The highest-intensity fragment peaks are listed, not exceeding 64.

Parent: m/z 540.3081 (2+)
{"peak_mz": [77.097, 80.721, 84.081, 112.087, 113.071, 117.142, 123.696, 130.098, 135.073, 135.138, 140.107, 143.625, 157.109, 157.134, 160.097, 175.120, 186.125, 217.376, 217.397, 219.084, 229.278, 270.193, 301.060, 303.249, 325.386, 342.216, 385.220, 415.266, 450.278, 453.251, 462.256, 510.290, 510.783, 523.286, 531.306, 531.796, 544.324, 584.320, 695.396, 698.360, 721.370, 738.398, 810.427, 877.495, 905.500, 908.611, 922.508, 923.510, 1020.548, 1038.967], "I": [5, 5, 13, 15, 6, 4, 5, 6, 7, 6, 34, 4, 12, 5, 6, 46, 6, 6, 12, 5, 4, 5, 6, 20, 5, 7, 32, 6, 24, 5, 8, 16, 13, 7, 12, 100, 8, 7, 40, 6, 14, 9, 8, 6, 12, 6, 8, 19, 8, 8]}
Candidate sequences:
- RIDAQHK[Propionyl]R 90%
Calculated monoisotopic mass: 1078.5996 Da
Error: +1.9 ppm
Explained intensity: 54%
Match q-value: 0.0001
From protein: Propionyl-CoA carboxylase beta chain, mitochondrial (PCCB, P05166)
Position in protein: 54-61
Organism: Homo sapiens
Labelled peaks: 531.796 prec-NH3²⁺; 175.120 y1; 695.396 y5; 385.220 b3; 923.510 y7; 112.087 R-NH3 immonium; 721.370 b6; 531.306 prec-H2O²⁺; 157.109 y1-H2O; 905.500 b7; 810.427 y6; 462.256 y7²⁺; 342.216 y2-NH3; 584.320 b5; 453.251 b7²⁺; 270.193 b2

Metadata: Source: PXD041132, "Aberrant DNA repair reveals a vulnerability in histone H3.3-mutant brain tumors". Taxon: Homo sapiens. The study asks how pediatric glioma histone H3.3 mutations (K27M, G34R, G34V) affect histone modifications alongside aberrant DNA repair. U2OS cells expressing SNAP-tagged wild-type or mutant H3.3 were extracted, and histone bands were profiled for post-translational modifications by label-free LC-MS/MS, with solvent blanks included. Total extracts run on SDS-PAGE; histone and SNAP-H3.3 bands excised, propionylated, trypsin digested, C8 StageTip cleaned; C18 nanoLC 50-min gradient, Q Exactive HF DDA top10. Recorded for this sample: strain: U2OS; material: cells (histone gel bands from total extract). The proteins underwent trypsin digestion. The mass spectrometer used was Q Exactive HF, with HCD as the fragmentation method.